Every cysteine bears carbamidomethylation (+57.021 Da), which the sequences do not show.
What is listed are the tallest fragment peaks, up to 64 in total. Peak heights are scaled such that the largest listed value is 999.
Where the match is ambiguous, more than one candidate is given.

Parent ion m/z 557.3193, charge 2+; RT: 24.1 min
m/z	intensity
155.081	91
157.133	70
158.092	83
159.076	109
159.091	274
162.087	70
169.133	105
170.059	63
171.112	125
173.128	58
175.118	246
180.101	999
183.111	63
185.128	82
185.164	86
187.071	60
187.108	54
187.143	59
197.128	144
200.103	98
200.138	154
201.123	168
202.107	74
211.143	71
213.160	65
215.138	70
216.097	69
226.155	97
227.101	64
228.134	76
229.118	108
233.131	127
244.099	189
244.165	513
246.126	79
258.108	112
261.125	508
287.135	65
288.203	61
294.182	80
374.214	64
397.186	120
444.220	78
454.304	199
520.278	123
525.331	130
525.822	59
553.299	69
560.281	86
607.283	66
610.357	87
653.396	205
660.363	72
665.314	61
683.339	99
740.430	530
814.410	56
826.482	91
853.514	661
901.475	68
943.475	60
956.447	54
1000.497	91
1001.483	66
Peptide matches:
  LM(ox)LSGAAPLPK (0.99)
Modified residues: oxidation on M2 | Molecular formula: C50H88N12O14S | Theoretical neutral mass: 1112.6264 Da | Bond coverage: 6 of 10 | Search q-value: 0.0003 | Measured neutral mass: 1112.624 Da | Order not fixed by the main ion series: L1-M2, G5-A6, P8-L9, P10-K11
Peak identities: b2-CH4SO at 197.128, int. GAA at 200.103, int. SGA at 216.097, y2-H2O at 226.155, a2 at 233.131, y2 at 244.165, b2 at 261.125, int. SGAA at 287.135, b3 at 374.214, y4 at 454.304, y5 at 525.331, y7 at 653.396, y8 at 740.430, y9 at 853.514

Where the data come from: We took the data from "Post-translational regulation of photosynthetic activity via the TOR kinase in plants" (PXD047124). Sample organism: Nicotiana benthamiana. Sample details: material: leaf; treatment: biotin labelling; time: 30 min; extract: streptavidin enrichment of biotinylated proteins. Protein digestion was performed with trypsin. The spectra come from Q Exactive, and fragmentation was by HCD.